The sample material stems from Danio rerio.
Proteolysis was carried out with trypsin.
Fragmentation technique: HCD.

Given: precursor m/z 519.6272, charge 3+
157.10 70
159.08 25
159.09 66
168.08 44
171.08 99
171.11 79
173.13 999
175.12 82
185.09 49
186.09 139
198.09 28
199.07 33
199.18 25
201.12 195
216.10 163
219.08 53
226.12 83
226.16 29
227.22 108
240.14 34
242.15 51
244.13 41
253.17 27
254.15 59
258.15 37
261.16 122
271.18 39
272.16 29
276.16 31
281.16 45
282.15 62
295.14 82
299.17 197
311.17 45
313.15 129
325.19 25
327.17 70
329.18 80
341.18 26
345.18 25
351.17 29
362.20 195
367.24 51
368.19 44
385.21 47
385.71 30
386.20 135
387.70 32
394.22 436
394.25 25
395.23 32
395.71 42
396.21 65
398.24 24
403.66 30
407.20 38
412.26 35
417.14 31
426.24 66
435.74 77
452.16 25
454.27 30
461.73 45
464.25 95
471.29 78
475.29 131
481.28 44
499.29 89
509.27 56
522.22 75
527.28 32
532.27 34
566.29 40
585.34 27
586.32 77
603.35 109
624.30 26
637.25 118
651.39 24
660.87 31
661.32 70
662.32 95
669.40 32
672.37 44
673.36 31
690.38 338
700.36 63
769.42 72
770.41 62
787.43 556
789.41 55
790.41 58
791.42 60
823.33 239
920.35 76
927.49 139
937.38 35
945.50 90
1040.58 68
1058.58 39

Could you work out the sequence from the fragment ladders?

Since the precursor at m/z 519.6272 has charge 3+, its neutral mass is 1555.860 Da.

Starting from water plus a proton (19.018), the y series reads from the C-terminus:
y2 261.16: +242.14 = perhaps E + L/I, or K + N (order unknown)
y3 362.20: +101.04 = T
y4 475.29: +113.09 = L/I
y5 603.35: +128.06 = Q
y6 690.38: +87.03 = S
y7 787.43: +97.05 = P
y9 945.50: +158.07 = perhaps A + S, or G + T (order unknown)
y10 1058.58: +113.08 = L/I
Delta (MH+ - last y): 498.29 = a stretch that the mass alone does not identify

The b ions, taken from the N-terminus, build up from a proton (1.007):
b2 201.12: +200.11 = perhaps L/I + S, or T + V (order unknown)
b3 329.18: +128.06 = Q
b4 386.20: +57.02 = G
b5 499.29: +113.09 = L/I
b7 669.40: +170.11 = perhaps A + V, or G + L/I (order unknown)

From b 669.40, y 945.50 and the neutral mass: 57.03 = G
From b 669.40, y 787.43 and the neutral mass: 101.04 = T

The steps fix <200.11>QGLLGTPSQLT<242.14>, where a mass stands for residues that they leave open. L = Leu or Ile.

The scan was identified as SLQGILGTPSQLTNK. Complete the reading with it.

The gap of 200.11 is SL, calculated 200.116.
The gap of 242.14 is NK, calculated 242.138.
Calculated mass 1555.857 Da; observed 1555.860 Da.

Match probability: 99%
Fragment assignments: 261.16 y2 | 362.20 y3 | 475.29 y4 | 603.35 y5 | 690.38 y6 | 787.43 y7 | 394.22 y7++ | 945.50 y9 | 1058.58 y10 | 201.12 b2 | 329.18 b3 | 386.20 b4 | 499.29 b5 | 669.40 b7 | 244.13 y2-NH3 | 345.18 y3-NH3 | 585.34 y5-H2O | 586.32 y5-NH3 | 672.37 y6-H2O | 673.36 y6-NH3 | 769.42 y7-H2O | 770.41 y7-NH3 | 385.21 y7-H2O++ | 385.71 y7-NH3++ | 435.74 y8-H2O++ | 927.49 y9-H2O | 464.25 y9-H2O++ | 1040.58 y10-H2O | 311.17 b3-H2O | 368.19 b4-H2O | 481.28 b5-H2O | 651.39 b7-H2O | 173.13 a2 | 471.29 a5 | 157.10 internal-PS-CO | 159.08 internal-GT | 171.11 internal-GI | 185.09 internal-PS | 186.09 internal-QG | 198.09 internal-SQ-H2O | 216.10 internal-SQ | 242.15 internal-LQ | 254.15 internal-LGT-H2O | 272.16 internal-LGT | 295.14 internal-PSQ-H2O | 299.17 internal-LQG | 313.15 internal-PSQ | 412.26 internal-LQGI | 426.24 internal-PSQL | 527.28 internal-PSQLT